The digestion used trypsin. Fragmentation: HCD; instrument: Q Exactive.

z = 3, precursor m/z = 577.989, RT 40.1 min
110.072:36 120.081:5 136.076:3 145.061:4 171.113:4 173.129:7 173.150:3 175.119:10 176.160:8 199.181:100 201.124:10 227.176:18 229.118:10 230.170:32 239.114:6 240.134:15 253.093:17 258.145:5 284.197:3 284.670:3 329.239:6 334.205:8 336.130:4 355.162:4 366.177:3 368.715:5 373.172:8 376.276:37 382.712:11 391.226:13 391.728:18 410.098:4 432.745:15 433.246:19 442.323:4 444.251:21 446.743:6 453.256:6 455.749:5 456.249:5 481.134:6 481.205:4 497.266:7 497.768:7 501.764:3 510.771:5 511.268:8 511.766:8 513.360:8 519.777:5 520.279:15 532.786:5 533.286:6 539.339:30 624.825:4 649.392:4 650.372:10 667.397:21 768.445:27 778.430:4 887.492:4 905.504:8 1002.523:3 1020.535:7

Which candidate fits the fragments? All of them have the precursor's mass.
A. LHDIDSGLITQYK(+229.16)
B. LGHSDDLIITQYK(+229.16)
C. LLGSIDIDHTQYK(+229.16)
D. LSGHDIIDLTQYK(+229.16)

C; LLGSIDIDHTQYK(+229.16).

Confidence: secure, 99%
Labelled peaks: 376.276 (y1); 539.339 (y2); 667.397 (y3); 334.205 (y3^2); 768.445 (y4); 905.504 (y5); 453.256 (y5^2); 1020.535 (y6); 510.771 (y6^2); 624.825 (y8^2); 227.176 (b2); 284.197 (b3); 533.286 (b10^2); 649.392 (y3-18); 650.372 (y3-17); 887.492 (y5-18); 444.251 (y5-18^2); 1002.523 (y6-18); 501.764 (y6-18^2); 199.181 (a2); 145.061 (int(GS)); 171.113 (int(LG)); 173.129 (int(SI-28)); 201.124 (int(SI)); 229.118 (int(ID)); 239.114 (int(HT)); 240.134 (int(LGS-18)); 253.093 (int(DH)); 258.145 (int(LGS)); 366.177 (int(IDH)); 373.172 (int(GSID)); 481.205 (int(DIDH)); 110.072 (immonium H); 136.076 (immonium Y); 230.170 (cleaved tag)